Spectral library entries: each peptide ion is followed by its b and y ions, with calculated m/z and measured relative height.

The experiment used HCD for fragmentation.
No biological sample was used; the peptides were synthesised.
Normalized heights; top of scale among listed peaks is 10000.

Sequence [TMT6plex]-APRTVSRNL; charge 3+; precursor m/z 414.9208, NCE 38
132.102 [900] (y1) / 246.145 [400] (y2) / 277.684 [3501] (b3^2+) / 301.207 [10000] (b1) / 328.208 [1200] (b4^2+)
377.742 [1899] (b5^2+) / 398.260 [400] (b2) / 402.246 [500] (y3) / 421.258 [2900] (b6^2+) / 423.251 [100] (y7^2+)
471.778 [1500] (y8^2+) / 489.278 [5000] (y4) / 499.309 [700] (b7^2+) / 588.346 [2100] (y5) / 689.394 [1899] (y6)
841.509 [100] (b6)

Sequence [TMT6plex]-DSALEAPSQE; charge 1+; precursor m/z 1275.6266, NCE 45
276.119 [200] (y2) / 345.197 [5200] (b1) / 363.151 [200] (y3) / 432.229 [8301] (b2) / 460.204 [200] (y4)
503.266 [10000] (b3) / 616.350 [4299] (b4) / 745.393 [2300] (b5) / 816.430 [200] (b6)

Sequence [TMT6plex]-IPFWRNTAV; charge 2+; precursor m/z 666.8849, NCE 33
118.086 [100] (y1) / 189.123 [200] (y2) / 343.254 [10000] (b1) / 440.307 [100] (b2) / 465.282 [700] (b5^2+)
495.761 [300] (y8^2+) / 522.303 [400] (b6^2+) / 560.315 [100] (y5) / 572.827 [400] (b7^2+) / 587.375 [500] (b3)
608.345 [1000] (b8^2+) / 746.394 [200] (y6) / 773.455 [400] (b4) / 893.463 [200] (y7) / 990.516 [8901] (y8)

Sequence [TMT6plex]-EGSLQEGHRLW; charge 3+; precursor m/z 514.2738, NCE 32
205.097 [900] (y1) / 306.174 [700] (y4^2+) / 334.685 [900] (y5^2+) / 399.206 [200] (y6^2+) / 416.234 [800] (b2)
474.282 [1100] (y3) / 503.266 [10000] (b3) / 611.341 [1801] (y4) / 612.320 [1700] (b9^2+) / 616.350 [6899] (b4)
668.363 [5400] (y5) / 668.862 [300] (b10^2+) / 744.409 [2000] (b5) / 797.405 [5298] (y6) / 873.452 [700] (b6)
925.464 [1200] (y7) / 930.473 [700] (b7)

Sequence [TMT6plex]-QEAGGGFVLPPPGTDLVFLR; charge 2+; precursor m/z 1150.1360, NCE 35
175.119 [870] (y1) / 288.203 [217] (y2) / 358.229 [1414] (b1) / 435.271 [326] (y3) / 487.271 [2065] (b2)
534.340 [217] (y4) / 557.816 [217] (y10^2+) / 558.308 [1196] (b3) / 606.343 [109] (y11^2+) / 615.330 [652] (b4)
647.424 [3152] (y5) / 672.351 [652] (b5) / 729.373 [1414] (b6) / 762.451 [217] (y6) / 876.441 [3914] (b7)
920.520 [217] (y8) / 975.510 [5762] (b8) / 1017.573 [1196] (y9) / 1088.594 [7607] (b9) / 1114.625 [1957] (y10)
1185.646 [326] (b10) / 1211.678 [10000] (y11) / 1324.762 [1740] (y12) / 1423.831 [870] (y13) / 1570.899 [326] (y14)
1627.921 [326] (y15) / 1652.848 [109] (b15) / 1684.942 [326] (y16) / 1741.964 [761] (y17) / 1813.001 [652] (y18)
1942.043 [326] (y19)

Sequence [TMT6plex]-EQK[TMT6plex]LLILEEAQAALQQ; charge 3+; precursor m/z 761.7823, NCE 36
147.076 [1899] (y1) / 275.135 [1000] (y2) / 359.213 [300] (b1) / 388.219 [300] (y3) / 422.768 [200] (b3^2+)
459.256 [200] (y4) / 479.310 [700] (b4^2+) / 535.852 [3000] (b5^2+) / 592.394 [5498] (b6^2+) / 648.936 [4299] (b7^2+)
713.458 [6201] (b8^2+) / 777.979 [10000] (b9^2+) / 813.498 [7798] (b10^2+) / 844.529 [200] (b3) / 877.527 [7998] (b11^2+)
899.038 [300] (y14^2+) / 913.045 [4399] (b12^2+) / 948.564 [1700] (b13^2+) / 957.613 [300] (b4) / 1070.697 [600] (b5)
1183.781 [700] (b6) / 1296.865 [400] (b7) / 1425.908 [300] (b8) / 1554.951 [300] (b9) / 1625.988 [200] (b10)

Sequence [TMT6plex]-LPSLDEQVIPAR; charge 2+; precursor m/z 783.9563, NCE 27
343.209 [1111] (y3) / 343.254 [10000] (b1) / 755.450 [2222] (b5) / 812.462 [2222] (y7) / 1224.658 [4443] (y11)

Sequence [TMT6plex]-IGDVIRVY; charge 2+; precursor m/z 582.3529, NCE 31
182.081 [1000] (y1) / 281.150 [800] (y2) / 343.254 [1700] (b1) / 400.276 [400] (b2) / 437.251 [400] (y3)
442.282 [8198] (b6^2+) / 491.816 [1700] (b7^2+) / 515.303 [10000] (b3) / 550.335 [300] (y4) / 614.371 [5801] (b4)
649.403 [8198] (y5) / 727.455 [2500] (b5) / 764.430 [400] (y6) / 821.452 [4600] (y7)